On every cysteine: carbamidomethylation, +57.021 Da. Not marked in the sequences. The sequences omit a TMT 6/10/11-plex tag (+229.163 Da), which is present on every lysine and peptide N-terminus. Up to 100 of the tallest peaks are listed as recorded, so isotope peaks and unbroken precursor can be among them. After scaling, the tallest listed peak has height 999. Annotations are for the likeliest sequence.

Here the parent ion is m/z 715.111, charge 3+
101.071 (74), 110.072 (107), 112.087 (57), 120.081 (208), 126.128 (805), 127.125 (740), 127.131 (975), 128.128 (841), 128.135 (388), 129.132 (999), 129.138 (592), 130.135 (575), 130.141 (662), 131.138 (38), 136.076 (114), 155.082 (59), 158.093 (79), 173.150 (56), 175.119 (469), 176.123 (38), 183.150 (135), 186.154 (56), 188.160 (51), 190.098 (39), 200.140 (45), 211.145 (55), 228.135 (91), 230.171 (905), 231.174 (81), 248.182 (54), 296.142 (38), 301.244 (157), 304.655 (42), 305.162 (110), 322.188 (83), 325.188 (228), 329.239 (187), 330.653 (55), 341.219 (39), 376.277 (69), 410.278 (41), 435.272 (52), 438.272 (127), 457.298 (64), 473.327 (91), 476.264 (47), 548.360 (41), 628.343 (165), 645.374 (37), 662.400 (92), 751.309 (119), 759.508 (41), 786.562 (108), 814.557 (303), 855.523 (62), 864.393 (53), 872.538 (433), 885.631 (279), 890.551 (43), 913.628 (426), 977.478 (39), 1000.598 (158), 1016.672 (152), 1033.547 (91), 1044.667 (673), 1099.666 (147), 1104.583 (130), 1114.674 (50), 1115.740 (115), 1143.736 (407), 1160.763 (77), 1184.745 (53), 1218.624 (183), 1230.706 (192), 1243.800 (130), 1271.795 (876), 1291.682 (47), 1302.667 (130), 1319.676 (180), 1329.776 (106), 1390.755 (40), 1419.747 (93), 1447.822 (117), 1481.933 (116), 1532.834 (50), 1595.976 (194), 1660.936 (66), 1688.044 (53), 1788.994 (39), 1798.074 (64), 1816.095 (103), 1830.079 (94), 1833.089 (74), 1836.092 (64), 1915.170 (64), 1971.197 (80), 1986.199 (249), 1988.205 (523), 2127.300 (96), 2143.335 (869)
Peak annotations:
- y1, 175.119
- y2, 322.188
- y3, 435.272
- y4, 548.360
- y5, 662.400
- y7, 872.538
- y8, 1000.598
- y9, 1099.666
- y10, 1230.706
- y11, 1329.776
- b1, 329.239
- b2, 457.298
- b3, 814.557
- b4, 913.628
- b5, 1044.667
- b6, 1143.736
- b7, 1271.795
- b9, 1481.933
- b10, 1595.976
- y1-NH3, 158.093
- y2-NH3, 305.162
- y5-NH3, 645.374
- y13-NH3, 1798.074
- a1, 301.244
- a3, 786.562
- a4, 885.631
- a5, 1016.672
- a6, 1115.740
- a7, 1243.800
- parent, 2143.335
- internal PI-CO, 183.150
- internal VQ-CO, 200.140
- internal PI, 211.145
- internal VQ, 228.135
- internal VQP, 325.188
- internal INL, 341.219
- internal VQPI, 438.272
- Q immonium, 101.071
- R-NH3 immonium, 112.087
- F immonium, 120.081
- cleaved tag, 230.171
- reporter, 126.128
- reporter, 127.125
- reporter, 127.131
- reporter, 128.128
- reporter, 128.135
- reporter, 129.132
- reporter, 129.138
- reporter, 130.135
- reporter, 130.141
- reporter, 131.138
- y1+i, 176.123
- cleaved tag+i, 231.174
Best hit: VQKVMVQPINLIFR
Posterior probability: 0.99
Mods: only the fixed ones
Backbone bonds with an ion: 12 of 13
From protein: Small nuclear ribonucleoprotein E (SNRPE, P62304)
Taxon: Homo sapiens
Observed mass: 2142.311 Da

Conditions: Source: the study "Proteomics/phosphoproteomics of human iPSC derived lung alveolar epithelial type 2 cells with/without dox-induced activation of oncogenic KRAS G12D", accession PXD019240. The sample was prepared from Homo sapiens. Experimental condition: strain: iPSC line with NKX2-1 GFP and SFTPC tdTomato reporters; material: iPSC-derived alveolar epithelial type 2 cells; genotype: doxycycline-inducible KRAS G12D in AAVS1; extract: whole proteome; tmt mix: doxycycline vs vehicle. Protease for the digest: trypsin. Mass spectrometer used: Q Exactive HF-X. Charge deconvolution was applied to those fragments whose charge was readable.